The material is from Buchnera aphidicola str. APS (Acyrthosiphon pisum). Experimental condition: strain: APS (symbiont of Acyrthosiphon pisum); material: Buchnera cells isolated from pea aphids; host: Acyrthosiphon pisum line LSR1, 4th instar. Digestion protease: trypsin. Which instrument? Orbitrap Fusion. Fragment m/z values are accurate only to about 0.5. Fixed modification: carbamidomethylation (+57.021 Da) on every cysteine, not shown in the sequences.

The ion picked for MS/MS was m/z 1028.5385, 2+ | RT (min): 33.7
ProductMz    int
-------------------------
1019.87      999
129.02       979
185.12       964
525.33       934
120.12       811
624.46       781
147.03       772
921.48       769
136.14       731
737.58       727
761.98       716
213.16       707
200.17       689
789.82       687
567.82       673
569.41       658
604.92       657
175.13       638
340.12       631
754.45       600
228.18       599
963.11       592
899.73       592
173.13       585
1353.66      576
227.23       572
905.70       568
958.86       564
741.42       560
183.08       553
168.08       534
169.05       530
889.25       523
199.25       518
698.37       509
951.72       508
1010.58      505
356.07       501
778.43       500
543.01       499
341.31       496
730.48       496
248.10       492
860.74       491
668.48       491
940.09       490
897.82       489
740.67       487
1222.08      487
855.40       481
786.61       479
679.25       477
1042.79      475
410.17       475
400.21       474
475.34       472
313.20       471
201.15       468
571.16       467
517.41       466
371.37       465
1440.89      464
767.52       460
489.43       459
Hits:
- LGSCVVSNGNMSIIVHQIK | 0.90
Elemental formula: C87H150N26O27S2
Error: +0.9 ppm
Matched intensity: 19%
Bond coverage: 7 of 18
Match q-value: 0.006
Observed mass: 2055.062 Da
Fragment ions:
129.02 y1-H2O
147.03 y1
400.21 b4-H2O
517.41 b5
525.33 y4
624.46 y5
737.58 y6
1019.87 parent-H2O 2+
1353.66 y12
1440.89 y13